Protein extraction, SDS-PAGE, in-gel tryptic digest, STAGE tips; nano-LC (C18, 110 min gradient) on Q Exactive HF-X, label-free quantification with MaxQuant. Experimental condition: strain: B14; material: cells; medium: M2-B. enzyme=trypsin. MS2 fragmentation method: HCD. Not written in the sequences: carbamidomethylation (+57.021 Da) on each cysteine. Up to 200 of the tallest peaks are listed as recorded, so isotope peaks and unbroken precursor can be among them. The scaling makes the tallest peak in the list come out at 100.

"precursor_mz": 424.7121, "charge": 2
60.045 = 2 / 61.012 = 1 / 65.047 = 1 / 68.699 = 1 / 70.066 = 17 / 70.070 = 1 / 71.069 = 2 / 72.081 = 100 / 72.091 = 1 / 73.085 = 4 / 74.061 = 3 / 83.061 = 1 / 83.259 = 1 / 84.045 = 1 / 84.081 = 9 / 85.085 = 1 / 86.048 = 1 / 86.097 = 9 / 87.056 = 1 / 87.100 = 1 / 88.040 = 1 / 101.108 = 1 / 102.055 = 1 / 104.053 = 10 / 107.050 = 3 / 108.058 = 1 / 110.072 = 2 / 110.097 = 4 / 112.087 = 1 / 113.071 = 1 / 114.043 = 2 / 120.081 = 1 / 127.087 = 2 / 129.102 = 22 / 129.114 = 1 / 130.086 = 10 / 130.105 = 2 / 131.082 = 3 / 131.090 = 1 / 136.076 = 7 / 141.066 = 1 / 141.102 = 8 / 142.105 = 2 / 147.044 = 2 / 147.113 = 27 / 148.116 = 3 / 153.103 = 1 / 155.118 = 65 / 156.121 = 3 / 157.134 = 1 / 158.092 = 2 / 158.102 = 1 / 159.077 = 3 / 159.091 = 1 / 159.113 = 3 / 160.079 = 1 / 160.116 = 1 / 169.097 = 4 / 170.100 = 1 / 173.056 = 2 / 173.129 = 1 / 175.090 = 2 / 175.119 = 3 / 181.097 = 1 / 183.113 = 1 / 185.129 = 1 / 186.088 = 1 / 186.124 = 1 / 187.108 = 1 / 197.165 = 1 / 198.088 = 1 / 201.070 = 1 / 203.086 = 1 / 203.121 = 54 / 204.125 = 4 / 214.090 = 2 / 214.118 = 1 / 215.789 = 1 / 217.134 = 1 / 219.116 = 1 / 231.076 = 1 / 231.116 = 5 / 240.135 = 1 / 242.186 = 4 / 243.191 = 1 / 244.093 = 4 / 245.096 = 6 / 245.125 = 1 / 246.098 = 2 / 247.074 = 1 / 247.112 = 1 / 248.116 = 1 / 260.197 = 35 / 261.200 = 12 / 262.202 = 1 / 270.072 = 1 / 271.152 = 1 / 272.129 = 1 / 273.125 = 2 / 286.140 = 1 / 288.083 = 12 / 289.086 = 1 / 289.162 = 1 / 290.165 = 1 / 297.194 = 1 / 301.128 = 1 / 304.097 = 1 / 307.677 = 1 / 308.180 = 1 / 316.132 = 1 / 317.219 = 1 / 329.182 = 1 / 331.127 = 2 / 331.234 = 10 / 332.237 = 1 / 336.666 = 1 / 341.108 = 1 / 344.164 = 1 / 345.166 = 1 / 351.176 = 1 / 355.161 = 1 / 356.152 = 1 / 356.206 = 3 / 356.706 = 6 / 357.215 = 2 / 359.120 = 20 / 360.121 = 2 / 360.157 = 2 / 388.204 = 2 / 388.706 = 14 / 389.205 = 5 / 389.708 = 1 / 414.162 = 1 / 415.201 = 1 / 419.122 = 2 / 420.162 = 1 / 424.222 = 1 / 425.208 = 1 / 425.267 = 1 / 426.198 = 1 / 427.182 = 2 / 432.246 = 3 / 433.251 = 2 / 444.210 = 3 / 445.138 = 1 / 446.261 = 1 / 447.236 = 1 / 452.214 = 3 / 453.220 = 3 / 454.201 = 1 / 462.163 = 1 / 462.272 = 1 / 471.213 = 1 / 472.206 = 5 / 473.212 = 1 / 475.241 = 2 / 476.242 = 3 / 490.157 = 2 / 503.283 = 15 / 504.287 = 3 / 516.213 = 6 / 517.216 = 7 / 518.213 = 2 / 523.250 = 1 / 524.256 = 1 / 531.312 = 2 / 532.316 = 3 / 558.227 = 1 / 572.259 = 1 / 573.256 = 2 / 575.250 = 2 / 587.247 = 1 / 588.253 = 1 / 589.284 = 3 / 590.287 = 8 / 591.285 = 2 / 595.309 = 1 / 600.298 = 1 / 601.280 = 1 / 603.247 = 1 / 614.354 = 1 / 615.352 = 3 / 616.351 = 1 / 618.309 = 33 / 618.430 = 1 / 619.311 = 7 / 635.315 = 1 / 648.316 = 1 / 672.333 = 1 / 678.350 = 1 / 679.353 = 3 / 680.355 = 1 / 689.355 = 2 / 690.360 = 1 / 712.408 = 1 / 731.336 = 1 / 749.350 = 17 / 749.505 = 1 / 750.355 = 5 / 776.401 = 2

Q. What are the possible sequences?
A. VMDGDALK
Estimated probability: 0.99

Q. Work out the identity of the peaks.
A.
72.08 imm. V
73.09 imm. V M+1
84.08 imm. K-NH3
85.09 imm. K-NH3 M+1
86.10 imm. L/I
87.10 imm. L/I M+1
88.04 imm. D
101.11 imm. K
104.05 imm. M
129.10 y1-H2O
130.09 y1-NH3
130.11 y1-H2O M+1
131.09 y1-NH3 M+1
147.11 y1
148.12 y1 M+1
157.13 AL-CO internal
173.06 DG internal
185.13 AL internal
203.12 a2
204.13 a2 M+1
231.12 b2
242.19 y2-H2O
243.19 y2-H2O M+1
244.09 GDA internal
247.07 MD internal
260.20 y2
261.20 y2 M+1
262.20 y2 M+2
288.08 DGD internal
289.09 DGD internal M+1
304.10 MDG internal
331.23 y3
332.24 y3 M+1
359.12 DGDA internal
360.12 DGDA internal M+1
419.12 MDGD internal
446.26 y4
503.28 y5
504.29 y5 M+1
600.30 y6-H2O
601.28 y6-NH3
618.31 y6
619.31 y6 M+1
731.34 y7-H2O
749.35 y7
750.36 y7 M+1
Likely also present: APM[Oxidation]VGDIK, charge 2, m/z 423.72; its peaks: b2 169.10, b3 316.13, b4 415.20, y4 432.25, y5 531.31, b6 587.25, y6 678.35